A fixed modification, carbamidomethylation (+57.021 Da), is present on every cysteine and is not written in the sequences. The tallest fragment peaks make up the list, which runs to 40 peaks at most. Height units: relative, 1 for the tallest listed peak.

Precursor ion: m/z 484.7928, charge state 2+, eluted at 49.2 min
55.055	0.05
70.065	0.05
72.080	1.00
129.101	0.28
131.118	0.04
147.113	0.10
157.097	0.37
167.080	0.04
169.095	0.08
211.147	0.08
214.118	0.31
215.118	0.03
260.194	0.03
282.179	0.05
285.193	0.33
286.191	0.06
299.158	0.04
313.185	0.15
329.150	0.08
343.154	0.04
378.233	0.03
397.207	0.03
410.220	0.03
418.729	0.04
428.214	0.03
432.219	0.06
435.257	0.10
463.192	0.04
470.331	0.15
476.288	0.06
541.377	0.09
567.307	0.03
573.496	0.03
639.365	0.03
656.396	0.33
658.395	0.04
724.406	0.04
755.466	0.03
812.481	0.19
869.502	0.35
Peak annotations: imm(V) = 72.080; b2 = 157.097; y9 = 869.502; y6 = 656.396; a4 = 285.193; b3 = 214.118; a2 = 129.101; y8 = 812.481; b4 = 313.185; y4 = 470.331; y9(2+) = 435.257; y1 = 147.113; y5 = 541.377; AP internal = 169.095; precursor-NH3(2+) = 476.288; imm(P) = 70.065; APL internal = 282.179; y7(2+) = 378.233; DAPL internal = 397.207; y7 = 755.466; b5 = 428.214; y6-NH3 = 639.365; y2 = 260.194
Top hit: VGGVDAPLIK [very strong]
Mods: none | Monoisotopic mass: 967.5702 Da | Precursor error: +0.8 ppm | Intensity explained: 84% | Backbone bonds with an ion: 8 of 9 | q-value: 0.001 | Taxon: Haloferax mediterranei | Cleavage: one end was not made by the enzyme | Order not fixed by the main ion series: P7-L8

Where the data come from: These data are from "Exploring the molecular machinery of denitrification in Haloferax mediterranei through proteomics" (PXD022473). The sample comes from Haloferax mediterranei ATCC 33500. Membrane pellet solubilised with Triton X-100, enriched by DEAE-Sepharose then Q-Sepharose; TCA precipitation, reduction, alkylation, trypsin in-solution digestion, C18 desalting; Agilent 1290 LC with AdvanceBio peptide mapping column, 6550 QTOF, positive ESI, Auto MS/MS top 20. The sample: strain: R-4 (ATCC 33500); material: membrane fraction (detergent micelles); genotype: wild type; treatment: anaerobic with 50 mM nitrate (denitrifying); time: 6 days anaerobic incubation; medium: 20% salt water with 0.5% yeast extract; extract: Triton X-100 solubilised membrane proteins; method: reversed-phase peptide LC, positive ESI QTOF, Auto MS/MS. Digestion enzyme: trypsin. Peptide fragmentation: CID.